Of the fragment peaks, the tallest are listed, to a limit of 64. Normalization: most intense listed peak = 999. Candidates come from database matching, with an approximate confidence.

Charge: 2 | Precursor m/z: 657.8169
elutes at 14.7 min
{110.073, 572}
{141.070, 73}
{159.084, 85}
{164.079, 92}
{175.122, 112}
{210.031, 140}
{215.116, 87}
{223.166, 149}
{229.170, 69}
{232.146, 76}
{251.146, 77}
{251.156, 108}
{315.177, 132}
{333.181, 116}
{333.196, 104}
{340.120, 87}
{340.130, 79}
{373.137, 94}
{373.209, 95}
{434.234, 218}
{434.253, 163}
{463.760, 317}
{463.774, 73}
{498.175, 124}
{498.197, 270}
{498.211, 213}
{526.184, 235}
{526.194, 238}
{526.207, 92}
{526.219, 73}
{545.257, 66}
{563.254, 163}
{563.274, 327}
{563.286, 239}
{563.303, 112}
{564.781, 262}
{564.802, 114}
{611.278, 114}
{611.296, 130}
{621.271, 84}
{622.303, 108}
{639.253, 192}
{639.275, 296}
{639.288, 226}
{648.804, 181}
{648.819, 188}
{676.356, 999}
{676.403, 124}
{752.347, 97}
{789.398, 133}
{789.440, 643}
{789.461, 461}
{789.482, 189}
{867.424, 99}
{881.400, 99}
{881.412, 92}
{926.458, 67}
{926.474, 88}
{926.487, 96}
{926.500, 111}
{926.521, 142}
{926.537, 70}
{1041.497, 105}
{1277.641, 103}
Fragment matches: y1+ at 175.122, y4+ at 434.234, y5+ at 563.274, y6+ at 676.356, y7+ at 789.440, y8+ at 926.500, y8++ at 463.760, y10++ at 564.781, y11++ at 622.303, b5+ at 526.194, b6+ at 639.275, b7+ at 752.347, b8+ at 881.400, y2-NH3+ at 215.116, y3-H2O+ at 315.177, y5-H2O+ at 545.257, b6-H2O+ at 621.271, a6+ at 611.278, p-H2O++ at 648.819, immonium H at 110.073
Matches:
1. ADSDHLLETTGR, probability 0.99
Mods: none
Chemical formula: C53H87N17O22
Calculated monoisotopic mass: 1313.6212 Da
Explained intensity: 47%
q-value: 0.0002
Organism: Streptomyces globisporus
Precursor neutral mass: 1313.619 Da
Order taken from the database: S3-D4, T9-G11

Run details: The sample was sourced from Streptomyces globisporus. Recorded for this sample: material: mycelium; setting: rhizosphere isolate of wild medicinal plants; medium: ISP-4 broth; time: 3 days growth; extract: intracellular proteins, tryptic digest. Peptides were produced with trypsin as the protease. Instrument of acquisition: TripleTOF 5600.